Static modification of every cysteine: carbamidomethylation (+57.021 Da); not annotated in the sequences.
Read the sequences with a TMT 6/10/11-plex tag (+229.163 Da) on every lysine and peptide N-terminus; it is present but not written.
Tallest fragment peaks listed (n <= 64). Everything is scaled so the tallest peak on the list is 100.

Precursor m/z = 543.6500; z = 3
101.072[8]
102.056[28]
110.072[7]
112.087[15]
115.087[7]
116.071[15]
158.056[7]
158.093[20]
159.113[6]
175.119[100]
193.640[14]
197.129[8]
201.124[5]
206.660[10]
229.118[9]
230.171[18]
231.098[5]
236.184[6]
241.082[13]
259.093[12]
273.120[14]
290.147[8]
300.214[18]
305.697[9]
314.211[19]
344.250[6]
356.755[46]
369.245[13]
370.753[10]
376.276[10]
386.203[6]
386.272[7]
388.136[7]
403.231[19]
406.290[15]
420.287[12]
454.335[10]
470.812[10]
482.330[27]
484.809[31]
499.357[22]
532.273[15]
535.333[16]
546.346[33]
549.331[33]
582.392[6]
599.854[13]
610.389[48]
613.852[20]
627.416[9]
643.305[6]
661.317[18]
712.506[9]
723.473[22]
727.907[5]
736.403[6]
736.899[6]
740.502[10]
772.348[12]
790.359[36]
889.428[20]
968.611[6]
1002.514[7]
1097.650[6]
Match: RIQLVEEELDR [highly likely]
Elemental formula: C67[13C]4H122N19[15N]O23
Calculated monoisotopic mass: 1627.9096 Da
Mass error: +11.4 ppm
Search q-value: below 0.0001
Stretches of unproven order: none
Peak labels: 175.119 -> y1 +R; 290.147 -> y2 +D; 403.231 -> y3 +L; 532.273 -> y4 +E; 661.317 -> y5 +E; 790.359 -> y6 +E; 889.428 -> y7 +V; 1002.514 -> y8 +L; 386.272 -> b1 +R; 193.640 -> b1^2; 499.357 -> b2 +I; 627.416 -> b3 +Q; 314.211 -> b3^2; 740.502 -> b4 +L; 370.753 -> b4^2; 420.287 -> b5^2 +V; 968.611 -> b6 +E; 484.809 -> b6^2; 1097.650 -> b7 +E; 549.331 -> b7^2; 613.852 -> b8^2 +E; 727.907 -> b10^2 +LD; 158.093 -> y1-17; 273.120 -> y2-17; 386.203 -> y3-17; 643.305 -> y5-18; 772.348 -> y6-18; 482.330 -> b2-17; 610.389 -> b3-17; 305.697 -> b3-17^2; 723.473 -> b4-17; 712.506 -> a4; 201.124 -> int. VE-28; 229.118 -> int. VE; 231.098 -> int. EE-28; 241.082 -> int. EE-18; 259.093 -> int. EE; 388.136 -> int. EEE; 101.072 -> imm. Q; 102.056 -> imm. E; 112.087 -> imm. R-17; 230.171 -> intact tag

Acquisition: The sample is from Mus musculus. Protein digestion was performed with trypsin. Data were collected on Q Exactive HF.